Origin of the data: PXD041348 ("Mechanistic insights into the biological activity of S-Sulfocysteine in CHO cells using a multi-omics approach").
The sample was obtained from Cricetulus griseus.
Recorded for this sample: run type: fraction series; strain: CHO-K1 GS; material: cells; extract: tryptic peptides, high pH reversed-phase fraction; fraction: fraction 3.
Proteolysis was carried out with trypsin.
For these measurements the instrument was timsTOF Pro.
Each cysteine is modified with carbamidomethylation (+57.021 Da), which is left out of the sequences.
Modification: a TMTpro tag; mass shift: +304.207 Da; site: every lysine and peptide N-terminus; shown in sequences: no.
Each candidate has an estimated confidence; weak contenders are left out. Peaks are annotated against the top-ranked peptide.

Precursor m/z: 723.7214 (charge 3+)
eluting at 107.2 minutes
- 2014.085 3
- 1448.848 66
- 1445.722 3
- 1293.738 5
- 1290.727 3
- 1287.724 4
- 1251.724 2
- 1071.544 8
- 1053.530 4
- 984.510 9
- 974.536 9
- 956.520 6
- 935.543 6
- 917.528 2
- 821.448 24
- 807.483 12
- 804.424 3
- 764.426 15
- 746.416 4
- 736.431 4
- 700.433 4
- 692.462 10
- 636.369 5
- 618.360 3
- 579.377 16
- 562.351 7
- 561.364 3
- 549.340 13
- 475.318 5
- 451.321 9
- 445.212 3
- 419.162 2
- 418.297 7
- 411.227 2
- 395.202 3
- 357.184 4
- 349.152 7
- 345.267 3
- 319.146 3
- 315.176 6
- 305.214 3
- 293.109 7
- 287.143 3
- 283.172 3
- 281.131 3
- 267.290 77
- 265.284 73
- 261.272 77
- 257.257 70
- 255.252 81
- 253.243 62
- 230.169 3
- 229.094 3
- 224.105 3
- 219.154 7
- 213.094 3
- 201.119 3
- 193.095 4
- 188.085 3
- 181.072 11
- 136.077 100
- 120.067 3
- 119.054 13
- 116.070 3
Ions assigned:
* 136.077 = Y immonium
* 305.214 = tag ion
* 349.152 = int(QGY)
* 418.297 = b1
* 451.321 = y1
* 549.340 = b2
* 561.364 = y2-H2O
* 562.351 = y2-NH3
* 579.377 = y2
* 618.360 = b3-H2O
* 636.369 = b3
* 692.462 = y3
* 736.431 = a4
* 746.416 = b4-H2O
* 764.426 = b4
* 804.424 = b5-NH3
* 807.483 = y4
* 821.448 = b5
* 917.528 = y5-H2O
* 935.543 = y5
* 956.520 = a6
* 984.510 = b6
* 1053.530 = b7-H2O
* 1071.544 = b7
Sequences that fit: {"LMSQGYSYQDIQK": "high"}
PTMs: only the fixed ones
Matched intensity: 30%
Bond coverage: 12 of 12
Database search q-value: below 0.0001
Order not fixed by the main ion series: none